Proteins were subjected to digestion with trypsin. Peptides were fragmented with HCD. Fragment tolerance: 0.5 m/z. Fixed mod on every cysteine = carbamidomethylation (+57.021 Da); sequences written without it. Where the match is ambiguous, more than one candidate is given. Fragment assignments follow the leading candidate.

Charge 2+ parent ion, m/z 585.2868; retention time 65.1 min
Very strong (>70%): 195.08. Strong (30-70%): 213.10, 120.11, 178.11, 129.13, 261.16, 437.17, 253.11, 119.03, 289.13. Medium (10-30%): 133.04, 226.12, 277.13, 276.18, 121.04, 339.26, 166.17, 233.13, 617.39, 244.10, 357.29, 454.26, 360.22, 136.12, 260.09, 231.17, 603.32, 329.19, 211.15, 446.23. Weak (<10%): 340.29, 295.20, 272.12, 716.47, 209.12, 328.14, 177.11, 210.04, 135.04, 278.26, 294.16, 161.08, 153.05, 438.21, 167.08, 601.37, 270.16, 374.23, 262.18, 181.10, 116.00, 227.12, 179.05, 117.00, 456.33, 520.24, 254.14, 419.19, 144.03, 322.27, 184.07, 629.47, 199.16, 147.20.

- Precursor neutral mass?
  1168.559 Da, the result of (m/z minus 1.00728) times 2.

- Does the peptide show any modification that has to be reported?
  No reportable modification.

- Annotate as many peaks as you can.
  120.11 (immonium F); 136.12 (immonium Y); 166.17 (y1); 226.12 (b2-H2O); 244.10 (b2); 276.18 (y2-H2O); 294.16 (y2); 329.19 (a3); 339.26 (b3-H2O); 357.29 (b3); 454.26 (y3); 617.39 (b5); 716.47 (b6 or y5)

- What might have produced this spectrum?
  DKLPYVCQF
P(correct): 0.99
Also possible: none in contention

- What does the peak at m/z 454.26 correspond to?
  m/z 454.26 is assigned as y3, that is, the last 3 residues (CQF), charge 1+.

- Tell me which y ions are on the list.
  y1, y2 and y3.

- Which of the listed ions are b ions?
  b2, b3 and b5.